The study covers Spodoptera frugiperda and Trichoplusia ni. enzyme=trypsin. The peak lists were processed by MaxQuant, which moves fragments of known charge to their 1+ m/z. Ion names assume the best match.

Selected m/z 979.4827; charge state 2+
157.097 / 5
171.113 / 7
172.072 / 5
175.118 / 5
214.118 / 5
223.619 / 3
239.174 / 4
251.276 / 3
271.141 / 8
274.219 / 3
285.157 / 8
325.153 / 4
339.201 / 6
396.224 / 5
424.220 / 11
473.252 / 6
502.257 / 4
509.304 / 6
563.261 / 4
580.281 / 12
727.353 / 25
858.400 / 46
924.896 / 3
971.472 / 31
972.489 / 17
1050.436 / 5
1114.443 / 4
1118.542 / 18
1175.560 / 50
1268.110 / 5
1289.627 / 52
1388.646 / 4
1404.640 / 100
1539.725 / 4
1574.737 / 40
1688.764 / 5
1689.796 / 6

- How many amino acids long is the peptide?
  17 residues long.

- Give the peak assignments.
  175.118: y1 +R
580.281: y4 +NQY
727.353: y5 +F
858.400: y6 +M
971.472: y7 +I
1118.542: y8 +F
1175.560: y9 +G
1289.627: y10 +N
1404.640: y11 +D
1574.737: y13 +GI
1688.764: y14 +N
171.113: b2 +IG
563.261: y4-NH3
424.220: b5-NH3
157.097: internal-GV
172.072: internal-NG
214.118: internal-VN
271.141: internal-GVN
285.157: internal-NGI

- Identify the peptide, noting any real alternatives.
  IGVNGIDNGFIMFNQYR
Estimated confidence: near certain, 99%
Other candidates: none in contention